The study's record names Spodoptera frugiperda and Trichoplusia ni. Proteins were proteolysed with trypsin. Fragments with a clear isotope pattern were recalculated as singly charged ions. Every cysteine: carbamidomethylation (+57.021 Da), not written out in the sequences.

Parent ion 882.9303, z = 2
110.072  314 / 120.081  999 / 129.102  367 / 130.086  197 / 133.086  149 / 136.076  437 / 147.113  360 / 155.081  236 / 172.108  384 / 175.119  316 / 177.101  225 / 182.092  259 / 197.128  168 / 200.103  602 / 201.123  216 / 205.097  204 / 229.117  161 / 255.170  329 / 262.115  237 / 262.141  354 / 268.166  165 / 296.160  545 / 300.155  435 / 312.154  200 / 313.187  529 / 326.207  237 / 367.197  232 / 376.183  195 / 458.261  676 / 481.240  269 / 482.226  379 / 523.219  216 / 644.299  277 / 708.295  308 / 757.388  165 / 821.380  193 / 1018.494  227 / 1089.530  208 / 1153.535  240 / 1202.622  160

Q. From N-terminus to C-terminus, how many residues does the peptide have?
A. The peptide has 16 residues.

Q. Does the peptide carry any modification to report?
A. Yes, specifically oxidation on M13.

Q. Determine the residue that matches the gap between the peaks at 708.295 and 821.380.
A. A residue mass of 113.084, that of leucine or isoleucine (L/I), matches the observed gap of 113.085.

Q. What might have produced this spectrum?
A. QALADLANFINAM(ox)NDK
P(correct): 99%

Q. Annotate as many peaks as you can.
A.
| m/z | ion |
|---|---|
| 120.08 | immonium F |
| 129.10 | y1-H2O |
| 130.09 | y1-NH3 |
| 147.11 | y1 |
| 172.11 | a2 |
| 182.09 | b2-H2O |
| 200.10 | b2 |
| 201.12 | internal DL-CO |
| 229.12 | internal DL |
| 262.14 | y2 |
| 296.16 | b3-NH3 |
| 300.16 | internal LAD |
| 313.19 | b3 |
| 367.20 | b4-NH3 |
| 376.18 | y3 |
| 481.24 | b5-H2O |
| 482.23 | b5-NH3 |
| 523.22 | y4 |
| 644.30 | y6-CH4SO |
| 708.30 | y6 |
| 757.39 | y7-CH4SO |
| 821.38 | y7 |
| 1018.49 | y9-CH4SO |
| 1089.53 | y10-CH4SO |
| 1153.54 | y10 |
| 1202.62 | y11-CH4SO |

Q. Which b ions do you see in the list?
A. b2 and b3.